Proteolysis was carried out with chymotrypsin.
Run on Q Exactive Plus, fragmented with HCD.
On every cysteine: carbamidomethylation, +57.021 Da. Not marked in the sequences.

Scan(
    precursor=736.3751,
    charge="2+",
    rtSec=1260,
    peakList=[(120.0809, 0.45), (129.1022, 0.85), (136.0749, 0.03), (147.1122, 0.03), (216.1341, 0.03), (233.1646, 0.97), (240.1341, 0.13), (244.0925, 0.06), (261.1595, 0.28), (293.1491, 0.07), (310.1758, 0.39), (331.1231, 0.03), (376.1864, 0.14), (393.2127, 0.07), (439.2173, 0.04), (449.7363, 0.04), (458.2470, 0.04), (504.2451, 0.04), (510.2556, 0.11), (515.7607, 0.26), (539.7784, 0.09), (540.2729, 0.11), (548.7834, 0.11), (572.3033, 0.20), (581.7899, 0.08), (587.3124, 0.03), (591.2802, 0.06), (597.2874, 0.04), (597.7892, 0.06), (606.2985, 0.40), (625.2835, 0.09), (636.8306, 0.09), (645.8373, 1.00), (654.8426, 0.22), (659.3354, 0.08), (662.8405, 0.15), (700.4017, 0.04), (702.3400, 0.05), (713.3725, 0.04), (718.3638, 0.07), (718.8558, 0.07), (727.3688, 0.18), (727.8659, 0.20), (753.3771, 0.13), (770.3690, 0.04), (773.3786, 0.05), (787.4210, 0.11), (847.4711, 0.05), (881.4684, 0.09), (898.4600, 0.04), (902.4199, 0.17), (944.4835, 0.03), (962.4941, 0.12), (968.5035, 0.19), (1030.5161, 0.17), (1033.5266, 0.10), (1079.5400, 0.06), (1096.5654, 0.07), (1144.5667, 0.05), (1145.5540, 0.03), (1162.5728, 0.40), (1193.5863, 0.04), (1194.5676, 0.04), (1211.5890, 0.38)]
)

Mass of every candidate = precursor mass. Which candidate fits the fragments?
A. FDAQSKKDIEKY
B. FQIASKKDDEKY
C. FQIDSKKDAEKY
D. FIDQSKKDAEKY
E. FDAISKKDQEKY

D fits best. Matched fragment ions of the b and y series: 7 for A, 7 for B, 16 for C, 22 for D and 7 for E.

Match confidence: confident
Fragment assignments:
645.84,b11²⁺
233.16,a2
120.08,imm(F)
606.30,y10²⁺
1162.57,b10
310.18,y2
1211.59,y10
261.16,b2
727.87,precursor-NH3²⁺
968.50,y8
727.37,precursor-H2O²⁺
662.84,y11²⁺
376.19,b3
753.38,y6
962.49,b8
540.27,y9-NH3²⁺
510.26,y4
548.78,y9²⁺
1033.53,b9
625.28,y5
881.47,y7
636.83,b11-H2O²⁺
539.78,y9-H2O²⁺
581.79,b10²⁺
1096.57,y9
293.15,y2-NH3
597.79,y10-NH3²⁺
591.28,b5
1079.54,y9-NH3
244.09,int DQ
847.47,b7
702.34,b6-NH3
1144.57,b10-H2O
1193.59,y10-H2O
1194.57,y10-NH3
504.25,b4
439.22,y3
597.29,y10-H2O²⁺
1145.55,b10-NH3
944.48,b8-H2O
331.12,int DQS
216.13,int SK
136.07,imm(Y)